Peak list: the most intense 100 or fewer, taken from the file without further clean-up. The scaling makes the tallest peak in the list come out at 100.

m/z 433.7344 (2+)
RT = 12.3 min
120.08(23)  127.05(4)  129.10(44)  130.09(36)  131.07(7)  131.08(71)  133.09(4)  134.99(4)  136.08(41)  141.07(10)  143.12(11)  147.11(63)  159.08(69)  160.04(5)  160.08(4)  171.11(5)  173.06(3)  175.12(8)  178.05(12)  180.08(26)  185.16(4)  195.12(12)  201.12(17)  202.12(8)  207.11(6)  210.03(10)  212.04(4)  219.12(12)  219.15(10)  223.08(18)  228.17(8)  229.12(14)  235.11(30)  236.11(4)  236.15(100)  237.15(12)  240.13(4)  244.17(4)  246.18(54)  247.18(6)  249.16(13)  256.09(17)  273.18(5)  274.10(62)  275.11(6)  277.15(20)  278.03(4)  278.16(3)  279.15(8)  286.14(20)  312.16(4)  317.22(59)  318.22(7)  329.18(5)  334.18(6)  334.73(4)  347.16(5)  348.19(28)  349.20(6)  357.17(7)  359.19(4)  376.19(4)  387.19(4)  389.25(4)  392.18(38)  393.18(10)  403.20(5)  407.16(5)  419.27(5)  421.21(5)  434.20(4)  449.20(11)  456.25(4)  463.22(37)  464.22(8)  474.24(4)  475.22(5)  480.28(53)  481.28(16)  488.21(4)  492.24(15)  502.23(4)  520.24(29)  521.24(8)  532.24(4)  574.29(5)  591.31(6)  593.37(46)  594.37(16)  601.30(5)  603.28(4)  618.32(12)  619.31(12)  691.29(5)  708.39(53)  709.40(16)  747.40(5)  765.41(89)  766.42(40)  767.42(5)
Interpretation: TGDLYAVK 99%
Mods: none
Molecular formula: C39H63N9O13
Share of listed intensity explained: 71%
Cleavages seen: 7 of 7
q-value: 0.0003
From protein: Serine/threonine-protein kinase TBK1 (Tbk1, Q9WUN2)
Location: 31-38
Observed mass: 865.454 Da
Stretches of unproven order: none
Fragment annotation: 129.10 y1-H2O, 130.09 y1-NH3, 131.08 a2, 136.08 imm Y, 141.07 b2-H2O, 143.12 int(AV-CO), 147.11 y1, 159.08 b2, 160.08 b2 13C, 171.11 int(AV), 173.06 int(GD), 201.12 int(DL-CO), 207.11 int(YA-CO), 228.17 y2-H2O, 229.12 int(DL), 235.11 int(YA), 236.11 int(YA) 13C, 246.18 y2, 247.18 y2 13C, 249.16 int(LY-CO), 256.09 b3-H2O, 274.10 b3, 275.11 b3 13C, 277.15 int(LY), 278.16 int(LY) 13C, 286.14 int(GDL), 317.22 y3, 318.22 y3 13C, 334.18 int(YAV), 348.19 int(LYA), 349.20 int(LYA) 13C, 359.19 a4, 387.19 b4, 392.18 int(DLY), 393.18 int(DLY) 13C, 449.20 int(GDLY), 463.22 int(DLYA), 464.22 int(DLYA) 13C, 480.28 y4, 481.28 y4 13C, 532.24 b5-H2O, 593.37 y5, 594.37 y5 13C, 603.28 b6-H2O, 708.39 y6, 709.40 y6 13C, 747.40 y7-H2O, 765.41 y7, 766.42 y7 13C, 767.42 y7 13C2

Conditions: Sample from Mus musculus. Experimental condition: material: testis lysate; time: 17-18 days postpartum; treatment: anti-DICER immunoprecipitation; extract: immunoprecipitate, on-bead trypsin digest. Proteins were subjected to digestion with trypsin. Instrument: Q Exactive HF-X; fragmentation: HCD.